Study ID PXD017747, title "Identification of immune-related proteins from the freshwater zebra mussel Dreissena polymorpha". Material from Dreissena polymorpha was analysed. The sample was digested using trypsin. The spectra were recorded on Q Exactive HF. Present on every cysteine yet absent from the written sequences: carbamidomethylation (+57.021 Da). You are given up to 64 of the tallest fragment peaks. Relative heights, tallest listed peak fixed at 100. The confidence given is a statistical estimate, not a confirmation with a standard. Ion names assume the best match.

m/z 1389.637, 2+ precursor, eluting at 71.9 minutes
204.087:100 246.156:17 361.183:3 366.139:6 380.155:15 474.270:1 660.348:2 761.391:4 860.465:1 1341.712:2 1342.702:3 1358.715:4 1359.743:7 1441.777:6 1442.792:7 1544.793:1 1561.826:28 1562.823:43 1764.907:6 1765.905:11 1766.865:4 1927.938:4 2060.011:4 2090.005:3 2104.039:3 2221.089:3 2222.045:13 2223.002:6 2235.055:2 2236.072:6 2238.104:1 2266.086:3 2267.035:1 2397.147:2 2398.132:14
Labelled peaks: y2 = 246.156; y3 = 361.183; y4 = 474.270; y5 = 660.348; y6 = 761.391; y7 = 860.465; ox HexNAc = 204.087; ox HexHexNAc = 366.139; Y1 = 1561.826; Y2 = 1764.907; Y1 isotope = 1562.823; Y2 isotope = 1765.905
Leading candidate: TVALNVTWIDAR carrying about 1420 Da of N-glycan of unsettled composition
Confidence: fairly high
Neutral mass: 2777.259 Da